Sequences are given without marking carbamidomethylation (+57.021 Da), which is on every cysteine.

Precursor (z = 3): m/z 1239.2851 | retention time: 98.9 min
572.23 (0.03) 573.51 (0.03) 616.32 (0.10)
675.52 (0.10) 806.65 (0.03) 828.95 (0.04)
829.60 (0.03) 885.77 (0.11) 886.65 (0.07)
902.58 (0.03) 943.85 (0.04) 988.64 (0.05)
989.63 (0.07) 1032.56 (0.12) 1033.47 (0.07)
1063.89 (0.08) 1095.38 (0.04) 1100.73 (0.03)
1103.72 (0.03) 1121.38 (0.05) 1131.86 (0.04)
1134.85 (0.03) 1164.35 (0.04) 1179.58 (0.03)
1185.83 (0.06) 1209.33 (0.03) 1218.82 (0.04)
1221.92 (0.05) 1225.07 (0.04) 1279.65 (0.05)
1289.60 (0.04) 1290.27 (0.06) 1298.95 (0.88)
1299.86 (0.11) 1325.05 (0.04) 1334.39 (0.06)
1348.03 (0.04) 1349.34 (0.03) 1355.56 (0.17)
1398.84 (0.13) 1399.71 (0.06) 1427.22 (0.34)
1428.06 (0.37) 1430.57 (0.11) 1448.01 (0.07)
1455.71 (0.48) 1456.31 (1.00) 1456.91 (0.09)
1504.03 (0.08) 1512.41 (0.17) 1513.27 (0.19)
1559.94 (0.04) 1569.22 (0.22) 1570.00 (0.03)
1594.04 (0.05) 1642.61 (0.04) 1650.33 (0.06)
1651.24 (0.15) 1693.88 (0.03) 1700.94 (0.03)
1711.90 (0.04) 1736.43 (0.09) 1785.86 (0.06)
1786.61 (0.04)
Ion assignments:
y6: 616.32
y9: 885.77
y10: 1032.56
y12: 1218.82
y22²⁺: 1185.83
y24²⁺: 1298.95
y25²⁺: 1355.56
y26²⁺: 1398.84
y27²⁺: 1427.22
y28²⁺: 1455.71
y29²⁺: 1512.41
y30²⁺: 1569.22
y31²⁺: 1650.33
b6-H2O: 675.52
y9 13C: 886.65
y10 13C: 1033.47
Sequence: ESSIYLIGGSIPEEDAGKLYNTCSVFGPDGSLLVK, probability 99%
Mods: only the fixed ones; Molecular formula: C165H259N39O56S; Monoisotopic mass: 3714.8339 Da; Error: -0.1 ppm; Intensity explained: 45%; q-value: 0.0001; Measured neutral mass: 3714.833 Da; Order taken from the database: E1-I4, P12-E13, E14-C23, S24-V25, G27-D29, G30-K35

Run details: Protease: trypsin. The fragment scans are low resolution (about ±0.5 m/z).